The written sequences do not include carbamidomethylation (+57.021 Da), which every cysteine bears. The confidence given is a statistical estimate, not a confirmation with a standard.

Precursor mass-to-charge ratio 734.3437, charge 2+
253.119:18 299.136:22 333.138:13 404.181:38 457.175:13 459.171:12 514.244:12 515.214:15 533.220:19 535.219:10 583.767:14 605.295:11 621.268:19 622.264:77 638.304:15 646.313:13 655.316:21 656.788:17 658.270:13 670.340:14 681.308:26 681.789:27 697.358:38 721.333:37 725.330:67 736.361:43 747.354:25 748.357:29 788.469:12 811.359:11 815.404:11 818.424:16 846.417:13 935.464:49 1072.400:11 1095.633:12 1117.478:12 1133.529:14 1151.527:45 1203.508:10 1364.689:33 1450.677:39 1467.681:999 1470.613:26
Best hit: GTSASEK[hydroxyisobutyryl]VCEWK
Reliability: high
Precursor error: +1.2 ppm
Share of listed intensity explained: 74%
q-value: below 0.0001
From protein: Cysteine sulfinic acid decarboxylase (Csad, Q9DBE0)
Order not fixed by the main ion series: G1-T2, S3-A4, C9-K12
Labelled peaks:
m/z 622.26: y4
m/z 721.33: y5
m/z 935.46: y6
m/z 1151.53: y8
m/z 655.32: y10++
m/z 404.18: b5
m/z 533.22: b6
m/z 747.35: b7
m/z 846.42: b8
m/z 1133.53: y8-H2O
m/z 299.14: b4-H2O
m/z 515.21: b6-H2O
m/z 1117.48: b10-H2O
m/z 818.42: a8
m/z 725.33: precursor-H2O++
m/z 1467.68: precursor

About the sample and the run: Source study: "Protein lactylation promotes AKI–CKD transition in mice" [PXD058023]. organism=Mus musculus. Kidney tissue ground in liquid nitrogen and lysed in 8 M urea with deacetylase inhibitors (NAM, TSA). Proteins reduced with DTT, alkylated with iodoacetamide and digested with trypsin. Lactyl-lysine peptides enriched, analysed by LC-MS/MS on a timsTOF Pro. The proteins were cleaved with trypsin. MS instrument: timsTOF Pro. Note that fragments of known charge are reported as if singly charged.